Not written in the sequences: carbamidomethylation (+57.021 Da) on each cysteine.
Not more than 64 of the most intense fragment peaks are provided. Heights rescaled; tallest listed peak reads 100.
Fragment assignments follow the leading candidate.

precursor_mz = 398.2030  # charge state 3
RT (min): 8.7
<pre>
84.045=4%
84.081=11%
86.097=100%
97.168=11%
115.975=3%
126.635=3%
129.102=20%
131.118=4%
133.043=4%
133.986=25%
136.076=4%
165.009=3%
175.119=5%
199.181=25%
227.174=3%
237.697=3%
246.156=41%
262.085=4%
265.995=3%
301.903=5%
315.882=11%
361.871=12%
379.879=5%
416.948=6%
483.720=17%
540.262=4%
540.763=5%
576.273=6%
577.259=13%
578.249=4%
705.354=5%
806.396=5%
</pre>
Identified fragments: {"175.119": "y1", "246.156": "y2", "577.259": "y5", "705.354": "y6", "806.396": "y7", "483.720": "y8^2", "540.262": "y9^2", "227.174": "b2", "199.181": "a2", "262.085": "internal CT", "84.045": "imm(E-18)", "84.081": "imm(K-17)", "86.097": "imm(L/I)", "133.043": "imm(C(cam))"}
Hits:
1) ILCTKSEN[Deamidated]AR	99%
Formula: C48H85N15O18S; Calculated mass: 1191.5918 Da; Bonds covered: 7 of 9; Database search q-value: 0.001; Taxon: Homo sapiens; Residues whose order the peaks leave open: S6-N8

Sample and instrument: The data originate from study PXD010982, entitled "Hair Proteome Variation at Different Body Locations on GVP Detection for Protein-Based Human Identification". Derived from Homo sapiens. The study examines how the hair proteome varies between body locations (head, arm, pubic) and whether this affects detection of genetically variant peptides used for protein-based human identification. Single one-inch hairs from three individuals, four replicate hairs per body location, were analysed by bottom-up proteomics, including one replicate set prepared by protein/DNA co-extraction. Experimental condition: material: hair. The sample was digested using trypsin. MS/MS on Q Exactive, fragmentation by HCD.